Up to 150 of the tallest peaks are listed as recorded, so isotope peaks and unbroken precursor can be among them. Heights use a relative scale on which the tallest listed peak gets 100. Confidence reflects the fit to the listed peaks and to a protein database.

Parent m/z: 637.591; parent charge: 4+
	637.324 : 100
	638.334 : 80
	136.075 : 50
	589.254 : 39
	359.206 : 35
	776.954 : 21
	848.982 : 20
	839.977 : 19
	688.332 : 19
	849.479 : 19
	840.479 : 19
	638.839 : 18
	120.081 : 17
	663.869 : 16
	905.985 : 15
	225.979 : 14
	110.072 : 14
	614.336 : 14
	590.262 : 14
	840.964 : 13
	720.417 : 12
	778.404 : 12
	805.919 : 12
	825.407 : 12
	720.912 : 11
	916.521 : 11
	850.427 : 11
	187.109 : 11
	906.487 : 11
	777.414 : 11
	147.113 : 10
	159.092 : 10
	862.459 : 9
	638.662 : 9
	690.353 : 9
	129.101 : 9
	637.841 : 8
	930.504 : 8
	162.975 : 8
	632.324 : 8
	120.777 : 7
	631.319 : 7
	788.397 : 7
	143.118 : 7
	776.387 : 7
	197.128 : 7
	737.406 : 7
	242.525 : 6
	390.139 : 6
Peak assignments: y3 (359.206) | y5 (589.254) | y6 (688.332) | b5³⁺ (197.128) | b10²⁺ (614.336) | b11²⁺ (663.869) | b12²⁺ (720.417) | b13²⁺ (776.954) | b15²⁺ (848.982) | b16²⁺ (930.504) | y14-NH3²⁺ (777.414) | b15-H2O²⁺ (839.977) | imm H (110.072) | imm Y (136.075) | y5 isotope (590.262) | b15-H2O²⁺ isotope (840.479) | b15²⁺ isotope (849.479)
Putative peptide: KPLHLVEC(+57.02)IHVLLSGYVDDPSR
How sure: 0.90
Mods: carbamidomethylation on C8; Elemental formula: C114H183N31O33S; Theoretical neutral mass: 2546.3315 Da; Intensity explained: 41%; Cleavages seen: 9 of 21; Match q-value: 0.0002; Protein: Nuclear pore complex protein Nup155 (F2P81_016034, A0A2U9CGZ9); Position in protein: 1295-1316; Organism: Scophthalmus maximus

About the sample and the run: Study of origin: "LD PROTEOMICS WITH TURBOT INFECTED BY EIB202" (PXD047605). This sample is of Scophthalmus maximus origin. Sample details: material: liver lipid droplets; time: 48 hours post-injection; treatment: PBS injection (control). Cleavage enzyme: trypsin. The instrument in this experiment was Q Exactive HF; ions were fragmented by HCD.